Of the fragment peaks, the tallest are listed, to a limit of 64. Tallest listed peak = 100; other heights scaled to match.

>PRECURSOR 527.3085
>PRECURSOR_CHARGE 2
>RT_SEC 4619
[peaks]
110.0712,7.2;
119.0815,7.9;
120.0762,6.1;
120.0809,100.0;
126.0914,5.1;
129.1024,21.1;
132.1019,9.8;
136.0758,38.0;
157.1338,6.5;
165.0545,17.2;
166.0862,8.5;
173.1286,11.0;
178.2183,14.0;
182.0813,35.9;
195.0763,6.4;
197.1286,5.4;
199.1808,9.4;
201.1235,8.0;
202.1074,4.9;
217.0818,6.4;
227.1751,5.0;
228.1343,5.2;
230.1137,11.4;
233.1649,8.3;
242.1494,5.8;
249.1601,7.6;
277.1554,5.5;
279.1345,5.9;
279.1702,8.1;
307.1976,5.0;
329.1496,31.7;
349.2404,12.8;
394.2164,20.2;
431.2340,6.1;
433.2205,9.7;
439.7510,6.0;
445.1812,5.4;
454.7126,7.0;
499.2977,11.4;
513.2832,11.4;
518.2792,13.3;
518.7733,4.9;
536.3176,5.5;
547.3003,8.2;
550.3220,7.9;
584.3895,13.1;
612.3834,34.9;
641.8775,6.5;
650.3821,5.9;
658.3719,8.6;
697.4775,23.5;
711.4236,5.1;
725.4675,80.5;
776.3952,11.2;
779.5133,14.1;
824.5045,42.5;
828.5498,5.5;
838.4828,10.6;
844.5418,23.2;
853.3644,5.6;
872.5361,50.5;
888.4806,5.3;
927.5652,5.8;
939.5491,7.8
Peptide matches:
1. TQLRLIFY [tentative]
2. TQLRIIFY [tentative]
Mass alone cannot separate the I and L versions.
Precursor neutral mass: 1052.602 Da
Fragment matches, taking the likeliest candidate: y1 182.0813 | y2 329.1496 | y5 711.4236 | y6 824.5045 | b2 230.1137 | b4 499.2977 | b5 612.3834 | b6 725.4675 | b7 872.5361 | a5 584.3895 | a6 697.4775 | a7 844.5418 | LI-CO internal 199.1808 | LI internal 227.1751 | QL internal 242.1494 | imm. F 120.0809 | imm. Y 136.0758

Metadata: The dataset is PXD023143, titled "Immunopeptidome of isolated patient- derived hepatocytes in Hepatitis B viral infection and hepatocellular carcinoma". The origin of the sample is Homo sapiens. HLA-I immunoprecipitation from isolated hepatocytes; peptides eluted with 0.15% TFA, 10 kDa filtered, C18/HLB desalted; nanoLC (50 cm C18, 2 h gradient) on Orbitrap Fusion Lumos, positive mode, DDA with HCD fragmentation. Experimental condition: extract: HLA-I bound peptides (immunoprecipitation). There was no protease digestion in this experiment. Spectra were recorded on Orbitrap Fusion Lumos using HCD fragmentation.